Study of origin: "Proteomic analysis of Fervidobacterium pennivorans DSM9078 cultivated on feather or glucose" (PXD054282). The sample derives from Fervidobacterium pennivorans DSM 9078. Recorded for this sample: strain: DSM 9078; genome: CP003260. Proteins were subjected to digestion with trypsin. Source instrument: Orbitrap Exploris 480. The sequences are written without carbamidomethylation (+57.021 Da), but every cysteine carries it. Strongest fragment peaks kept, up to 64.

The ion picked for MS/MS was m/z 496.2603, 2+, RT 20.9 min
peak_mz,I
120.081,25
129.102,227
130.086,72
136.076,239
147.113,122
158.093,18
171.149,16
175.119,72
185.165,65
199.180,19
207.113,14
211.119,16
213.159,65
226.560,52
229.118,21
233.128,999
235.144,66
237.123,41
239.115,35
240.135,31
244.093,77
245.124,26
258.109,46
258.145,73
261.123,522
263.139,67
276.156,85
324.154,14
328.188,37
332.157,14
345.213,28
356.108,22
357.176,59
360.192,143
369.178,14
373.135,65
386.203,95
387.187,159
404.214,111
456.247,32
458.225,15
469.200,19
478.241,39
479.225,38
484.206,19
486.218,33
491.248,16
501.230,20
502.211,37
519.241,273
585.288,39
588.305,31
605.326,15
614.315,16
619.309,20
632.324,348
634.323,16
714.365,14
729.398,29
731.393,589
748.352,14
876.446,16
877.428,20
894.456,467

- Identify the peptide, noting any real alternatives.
  PYVIDQEK, 99%

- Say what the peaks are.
  147.113 = y1, 276.156 = y2, 404.214 = y3, 519.241 = y4, 632.324 = y5, 731.393 = y6, 894.456 = y7, 261.123 = b2, 360.192 = b3, 588.305 = b5, 129.102 = y1-H2O, 130.086 = y1-NH3, 258.145 = y2-H2O, 386.203 = y3-H2O, 387.187 = y3-NH3, 501.230 = y4-H2O, 502.211 = y4-NH3, 614.315 = y5-H2O, 714.365 = y6-NH3, 876.446 = y7-H2O, 877.428 = y7-NH3, 233.128 = a2, 185.165 = internal-VI-CO, 213.159 = internal-VI, 229.118 = internal-ID, 235.144 = internal-YV-CO, 244.093 = internal-DQ, 258.109 = internal-QE, 263.139 = internal-YV, 328.188 = internal-VID, 357.176 = internal-IDQ, 373.135 = internal-DQE, 456.247 = internal-VIDQ, 486.218 = internal-IDQE, 491.248 = internal-YVID, 136.076 = Imm-Y

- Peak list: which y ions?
  y1, y2, y3, y4, y5, y6 and y7.

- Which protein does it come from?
  NADH:ubiquinone oxidoreductase, NADH-binding (51 kD) subunit (Ferpe_0861, H9UBT2), residues 607 to 614.